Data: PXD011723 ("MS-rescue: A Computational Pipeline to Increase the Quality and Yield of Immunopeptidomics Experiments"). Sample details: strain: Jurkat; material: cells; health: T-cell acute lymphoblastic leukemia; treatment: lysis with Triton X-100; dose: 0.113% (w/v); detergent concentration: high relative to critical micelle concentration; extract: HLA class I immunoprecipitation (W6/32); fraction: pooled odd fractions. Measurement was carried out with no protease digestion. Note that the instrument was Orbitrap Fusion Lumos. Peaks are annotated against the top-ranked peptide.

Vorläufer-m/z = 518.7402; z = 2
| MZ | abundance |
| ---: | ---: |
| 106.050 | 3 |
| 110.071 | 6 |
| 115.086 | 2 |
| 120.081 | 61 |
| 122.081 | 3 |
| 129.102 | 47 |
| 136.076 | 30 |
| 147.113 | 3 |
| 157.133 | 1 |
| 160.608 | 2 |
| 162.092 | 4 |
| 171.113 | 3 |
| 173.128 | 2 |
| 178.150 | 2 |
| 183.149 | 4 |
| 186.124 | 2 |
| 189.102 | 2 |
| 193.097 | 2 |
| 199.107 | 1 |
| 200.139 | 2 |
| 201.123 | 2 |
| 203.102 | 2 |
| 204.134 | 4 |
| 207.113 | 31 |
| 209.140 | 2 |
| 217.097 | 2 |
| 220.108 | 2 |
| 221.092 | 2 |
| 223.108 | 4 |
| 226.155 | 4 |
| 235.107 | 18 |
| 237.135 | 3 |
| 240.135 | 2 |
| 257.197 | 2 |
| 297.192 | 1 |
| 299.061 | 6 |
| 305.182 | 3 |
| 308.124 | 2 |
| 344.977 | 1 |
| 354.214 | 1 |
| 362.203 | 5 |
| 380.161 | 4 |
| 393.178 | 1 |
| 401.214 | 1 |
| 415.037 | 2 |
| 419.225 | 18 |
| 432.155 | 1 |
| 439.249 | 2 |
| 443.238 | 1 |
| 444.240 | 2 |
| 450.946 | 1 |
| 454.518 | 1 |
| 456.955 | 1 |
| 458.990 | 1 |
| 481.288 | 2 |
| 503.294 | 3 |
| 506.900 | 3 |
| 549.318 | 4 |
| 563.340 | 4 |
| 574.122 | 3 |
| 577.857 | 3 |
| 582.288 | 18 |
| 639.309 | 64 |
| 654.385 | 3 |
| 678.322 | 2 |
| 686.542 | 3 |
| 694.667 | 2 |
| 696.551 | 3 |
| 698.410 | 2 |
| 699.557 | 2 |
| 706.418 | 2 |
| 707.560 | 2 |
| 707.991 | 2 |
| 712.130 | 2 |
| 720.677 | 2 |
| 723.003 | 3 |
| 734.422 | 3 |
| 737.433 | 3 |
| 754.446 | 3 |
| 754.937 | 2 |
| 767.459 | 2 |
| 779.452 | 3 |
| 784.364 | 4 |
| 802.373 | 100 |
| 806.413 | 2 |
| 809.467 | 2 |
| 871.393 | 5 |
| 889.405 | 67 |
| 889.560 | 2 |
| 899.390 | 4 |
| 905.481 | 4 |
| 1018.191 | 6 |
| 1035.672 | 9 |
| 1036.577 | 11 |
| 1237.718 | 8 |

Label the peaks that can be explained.
ion	m/z
y1 +K	147.113
y2 +G	204.134
y3 +T	305.182
y4 +G	362.203
y5 +G	419.225
y6 +Y	582.288
y7 +G	639.309
y8 +Y	802.373
y9 +S	889.405
b2 +FS	235.107
y1-H2O	129.102
y2-H2O	186.124
y5-H2O	401.214
y8-H2O	784.364
y8-NH3++	393.178
y9-H2O	871.393
b2-H2O	217.097
b3-H2O	380.161
a2	207.113
YG-CO internal	193.097
YG internal	221.092
SYG internal	308.124
immonium F	120.081
immonium Y	136.076

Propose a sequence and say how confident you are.
* FSYGYGGTGK: near certain

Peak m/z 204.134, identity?
The ion observed at m/z 204.134 is y2. It represents the last 2 residues (GK), charge 1+.

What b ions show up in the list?
b2.

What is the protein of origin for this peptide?
Heterogeneous nuclear ribonucleoprotein U-like protein 1 (HNRNPUL1, Q9BUJ2), residues 300 to 309.